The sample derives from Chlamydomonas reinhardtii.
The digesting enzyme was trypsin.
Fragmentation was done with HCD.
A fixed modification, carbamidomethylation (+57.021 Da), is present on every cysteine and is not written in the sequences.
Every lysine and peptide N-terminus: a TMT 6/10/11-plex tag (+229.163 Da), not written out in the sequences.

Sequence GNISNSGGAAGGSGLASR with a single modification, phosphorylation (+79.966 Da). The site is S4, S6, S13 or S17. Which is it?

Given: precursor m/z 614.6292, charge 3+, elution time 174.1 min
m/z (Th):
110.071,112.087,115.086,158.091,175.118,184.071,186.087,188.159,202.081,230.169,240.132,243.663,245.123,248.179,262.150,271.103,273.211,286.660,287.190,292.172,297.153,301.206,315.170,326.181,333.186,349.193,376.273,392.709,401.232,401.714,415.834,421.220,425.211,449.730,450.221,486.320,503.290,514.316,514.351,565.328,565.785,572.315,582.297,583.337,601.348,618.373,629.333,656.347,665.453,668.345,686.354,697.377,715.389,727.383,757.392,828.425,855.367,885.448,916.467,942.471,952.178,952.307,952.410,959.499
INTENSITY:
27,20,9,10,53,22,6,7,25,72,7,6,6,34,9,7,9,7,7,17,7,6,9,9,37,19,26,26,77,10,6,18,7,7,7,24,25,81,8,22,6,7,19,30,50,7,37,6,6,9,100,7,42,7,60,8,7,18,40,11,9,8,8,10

Compatible with y2 at 262.150, y3 at 333.186 and y5 at 503.290: S13. Not compatible: S17. For y9 at 855.367 and b8 at 916.467, S13 gives a match and placement on S6 gives none. When tested against b4 at 601.348, b5 at 715.389 and b8 at 916.467, the placement at S13 holds and the placement at S4 does not. The residue carrying it is S13: GNISNSGGAAGGS[Phospho]GLASR.

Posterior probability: 99%
Annotation: 112.087 -> imm R-NH3, 158.091 -> y1-NH3, 175.118 -> y1, 184.071 -> int SN-H2O, 186.087 -> int GGA, 202.081 -> int SN, 230.169 -> whole tag, 245.123 -> y2-NH3, 262.150 -> y2, 286.660 -> y6-H3PO4++, 287.190 -> b1, 315.170 -> y7-H3PO4++, 333.186 -> y3, 401.232 -> b2, 486.320 -> a3, 503.290 -> y5, 514.316 -> b3, 572.315 -> y6-H3PO4, 583.337 -> b4-H2O, 601.348 -> b4, 629.333 -> y7-H3PO4, 686.354 -> y8-H3PO4, 697.377 -> b5-H2O, 715.389 -> b5, 757.392 -> y9-H3PO4, 828.425 -> y10-H3PO4, 855.367 -> y9, 885.448 -> y11-H3PO4, 916.467 -> b8, 942.471 -> y12-H3PO4